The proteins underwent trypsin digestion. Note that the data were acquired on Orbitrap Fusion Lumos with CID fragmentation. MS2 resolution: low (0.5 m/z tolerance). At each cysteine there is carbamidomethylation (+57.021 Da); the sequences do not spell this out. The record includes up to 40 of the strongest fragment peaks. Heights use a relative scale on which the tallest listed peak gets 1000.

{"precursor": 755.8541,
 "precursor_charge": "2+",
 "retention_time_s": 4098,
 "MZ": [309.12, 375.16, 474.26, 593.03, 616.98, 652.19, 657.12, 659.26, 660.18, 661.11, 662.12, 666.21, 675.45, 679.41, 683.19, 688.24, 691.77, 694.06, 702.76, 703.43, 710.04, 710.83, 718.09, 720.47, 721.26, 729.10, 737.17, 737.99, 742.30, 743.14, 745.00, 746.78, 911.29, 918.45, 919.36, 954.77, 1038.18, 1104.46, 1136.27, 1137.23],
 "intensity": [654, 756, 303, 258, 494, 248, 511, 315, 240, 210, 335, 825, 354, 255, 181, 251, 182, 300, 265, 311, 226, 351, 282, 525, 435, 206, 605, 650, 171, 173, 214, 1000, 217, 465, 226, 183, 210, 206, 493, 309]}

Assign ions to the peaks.
y3 375.16; y4 474.26; y8 918.45; y10 1104.46; y11^2 616.98; b5 593.03; b6 694.06; b10 1136.27; parent-18^2 746.78; y8 iso1 919.36; b10 iso1 1137.23

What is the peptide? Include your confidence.
DYQDATDEVVSLR (confidence 99%)

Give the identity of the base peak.
m/z 746.78 is due to parent-18^2, that is, the whole peptide after loss of water.

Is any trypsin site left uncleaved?
Zero missed sites.